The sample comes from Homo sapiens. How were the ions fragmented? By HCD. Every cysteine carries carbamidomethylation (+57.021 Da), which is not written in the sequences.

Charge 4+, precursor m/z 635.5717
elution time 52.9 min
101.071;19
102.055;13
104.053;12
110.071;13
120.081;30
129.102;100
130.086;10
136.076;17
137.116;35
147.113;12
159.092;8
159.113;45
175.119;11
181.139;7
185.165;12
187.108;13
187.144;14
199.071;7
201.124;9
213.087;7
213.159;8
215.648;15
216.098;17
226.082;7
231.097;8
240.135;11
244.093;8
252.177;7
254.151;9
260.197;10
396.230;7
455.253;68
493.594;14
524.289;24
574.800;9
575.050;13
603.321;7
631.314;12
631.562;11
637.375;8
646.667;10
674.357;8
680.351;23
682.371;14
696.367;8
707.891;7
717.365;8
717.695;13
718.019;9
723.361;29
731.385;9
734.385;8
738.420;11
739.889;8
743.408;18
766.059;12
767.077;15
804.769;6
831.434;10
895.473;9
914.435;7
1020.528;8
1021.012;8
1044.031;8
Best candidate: NEKETMQSLN[+0.9840]DRLASYLDRVR, probability 85%
Precursor mass error: +3.2 ppm
Intensity explained: 38%
Bonds covered: 8 of 20
Protein match: Keratin, type I cytoskeletal 18 (KRT18, P05783)
Species: Homo sapiens
Observed mass: 2538.258 Da
Stretches of unproven order: N1-E2, M6-L9, D11-D18, R19-V20
Annotated peaks:
101.071;19 imm(Q)
102.055;13 imm(E)
104.053;12 imm(M)
110.071;13 unassigned
120.081;30 unassigned
129.102;100 unassigned
130.086;10 unassigned
136.076;17 imm(Y)
137.116;35 unassigned
147.113;12 unassigned
159.092;8 unassigned
159.113;45 unassigned
175.119;11 y1
181.139;7 unassigned
185.165;12 unassigned
187.108;13 unassigned
187.144;14 unassigned
199.071;7 unassigned
201.124;9 unassigned
213.087;7 unassigned
213.159;8 unassigned
215.648;15 y3²⁺
216.098;17 a2
226.082;7 b2-H2O
231.097;8 unassigned
240.135;11 unassigned
244.093;8 b2
252.177;7 unassigned
254.151;9 unassigned
260.197;10 unassigned
396.230;7 unassigned
455.253;68 y11³⁺
493.594;14 y12³⁺
524.289;24 unassigned
574.800;9 y19⁴⁺
575.050;13 y19⁴⁺ 13C
603.321;7 unassigned
631.314;12 precursor-NH3⁴⁺
631.562;11 precursor-NH3⁴⁺ 13C
637.375;8 unassigned
646.667;10 y16³⁺
674.357;8 unassigned
680.351;23 y17³⁺
682.371;14 y11²⁺
696.367;8 unassigned
707.891;7 unassigned
717.365;8 unassigned
717.695;13 unassigned
718.019;9 unassigned
723.361;29 y18³⁺
731.385;9 unassigned
734.385;8 unassigned
738.420;11 unassigned
739.889;8 y12²⁺
743.408;18 unassigned
766.059;12 y19³⁺
767.077;15 unassigned
804.769;6 unassigned
831.434;10 y14-NH3²⁺
895.473;9 unassigned
914.435;7 unassigned
1020.528;8 unassigned
1021.012;8 unassigned
1044.031;8 unassigned